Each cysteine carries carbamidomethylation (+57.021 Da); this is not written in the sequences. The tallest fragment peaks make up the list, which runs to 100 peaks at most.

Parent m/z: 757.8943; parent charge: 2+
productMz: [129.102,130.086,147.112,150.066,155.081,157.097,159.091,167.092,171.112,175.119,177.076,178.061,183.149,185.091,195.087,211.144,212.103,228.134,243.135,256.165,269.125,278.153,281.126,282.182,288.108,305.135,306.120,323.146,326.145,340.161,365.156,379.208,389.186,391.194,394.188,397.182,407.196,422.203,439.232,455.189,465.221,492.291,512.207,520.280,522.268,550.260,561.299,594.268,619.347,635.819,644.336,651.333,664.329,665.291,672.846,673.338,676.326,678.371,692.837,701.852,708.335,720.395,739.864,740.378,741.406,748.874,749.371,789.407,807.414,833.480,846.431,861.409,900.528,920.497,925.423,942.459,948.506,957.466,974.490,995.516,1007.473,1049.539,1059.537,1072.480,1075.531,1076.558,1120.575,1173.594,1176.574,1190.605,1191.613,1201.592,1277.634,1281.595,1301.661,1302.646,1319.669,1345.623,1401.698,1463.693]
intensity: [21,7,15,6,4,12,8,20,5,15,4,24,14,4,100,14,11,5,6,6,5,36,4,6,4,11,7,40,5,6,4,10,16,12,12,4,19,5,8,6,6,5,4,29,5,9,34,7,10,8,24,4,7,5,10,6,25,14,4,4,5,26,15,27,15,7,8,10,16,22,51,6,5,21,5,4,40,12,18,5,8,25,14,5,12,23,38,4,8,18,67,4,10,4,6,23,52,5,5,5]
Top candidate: LGGPNQDLTVLEMK
Posterior probability: 0.99
Mods: none
Precursor error: -4.6 ppm
Matched intensity: 31%
Protein: Protein OS-9 (OS9, Q13438)
Protein positions: 550-563
Species: Homo sapiens
Measured neutral mass: 1513.774 Da
Stretches of unproven order: none
Peak identities:
m/z 129.102: y1-H2O
m/z 130.086: y1-NH3
m/z 147.112: y1
m/z 171.112: b2
m/z 212.103: int. GGP
m/z 228.134: b3
m/z 269.125: int. GPN
m/z 278.153: y2
m/z 326.145: int. GGPN
m/z 340.161: int. PNQ
m/z 389.186: y3-H2O
m/z 397.182: int. GPNQ
m/z 407.196: y3
m/z 422.203: b5-NH3
m/z 439.232: b5
m/z 455.189: int. PNQD
m/z 520.280: y4
m/z 550.260: b6-NH3
m/z 619.347: y5
m/z 635.819: y11-NH3++
m/z 644.336: y11++
m/z 664.329: y12-NH3++
m/z 665.291: b7-NH3
m/z 672.846: y12++
m/z 692.837: y13-NH3++
m/z 720.395: y6
m/z 833.480: y7
m/z 948.506: y8
m/z 995.516: b10
m/z 1059.537: y9-NH3
m/z 1076.558: y9
m/z 1190.605: y10
m/z 1401.698: y13

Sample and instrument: Sample species: Homo sapiens. The sample: material: retinal pigment epithelium, organelle-enriched fraction; clinical group: early AMD (Minnesota Grading System stage 2). Digest: trypsin. The peptides were measured on Orbitrap Fusion Lumos.